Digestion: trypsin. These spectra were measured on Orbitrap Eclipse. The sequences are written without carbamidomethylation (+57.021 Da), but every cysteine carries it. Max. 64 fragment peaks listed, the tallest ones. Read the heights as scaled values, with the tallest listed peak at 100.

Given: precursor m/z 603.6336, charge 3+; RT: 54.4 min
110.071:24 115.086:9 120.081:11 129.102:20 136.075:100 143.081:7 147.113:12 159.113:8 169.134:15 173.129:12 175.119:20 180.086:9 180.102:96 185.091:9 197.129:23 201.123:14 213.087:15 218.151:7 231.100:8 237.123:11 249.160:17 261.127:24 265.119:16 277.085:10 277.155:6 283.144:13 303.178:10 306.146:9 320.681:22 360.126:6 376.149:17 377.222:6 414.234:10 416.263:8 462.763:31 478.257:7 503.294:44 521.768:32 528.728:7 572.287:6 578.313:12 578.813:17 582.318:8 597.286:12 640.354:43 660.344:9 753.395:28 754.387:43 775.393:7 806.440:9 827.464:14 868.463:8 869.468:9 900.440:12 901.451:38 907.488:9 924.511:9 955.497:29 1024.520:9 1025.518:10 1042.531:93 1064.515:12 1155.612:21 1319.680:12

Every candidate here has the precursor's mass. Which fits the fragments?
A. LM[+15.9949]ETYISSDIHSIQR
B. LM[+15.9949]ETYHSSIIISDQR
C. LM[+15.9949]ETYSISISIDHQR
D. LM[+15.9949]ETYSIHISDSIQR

A, namely LM[+15.9949]ETYISSDIHSIQR. b and y ions that find a matching peak: 15 for A, 5 for B, 8 for C and 9 for D.

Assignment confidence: almost certain, 99%
Fragment assignments: 110.071 [imm(H)]; 136.075 [imm(Y)]; 173.129 [internal-IS-CO]; 175.119 [y1]; 197.129 [b2-CH4SO]; 201.123 [internal-IS]; 213.087 [internal-ET-H2O]; 231.100 [internal-ET]; 237.123 [internal-TY-CO]; 249.160 [internal-YI-CO]; 261.127 [b2]; 265.119 [internal-TY]; 277.085 [internal-M[+15.9949]E]; 277.155 [internal-YI]; 303.178 [y2]; 320.681 [y5++]; 377.222 [y6++]; 416.263 [y3]; 478.257 [y8++]; 503.294 [y4]; 521.768 [y9++]; 578.313 [y10++]; 640.354 [y5]; 868.463 [y7]; 869.468 [y7 isotope]; 955.497 [y8]; 1024.520 [y9-H2O]; 1025.518 [y9-H2O isotope]; 1042.531 [y9]; 1155.612 [y10]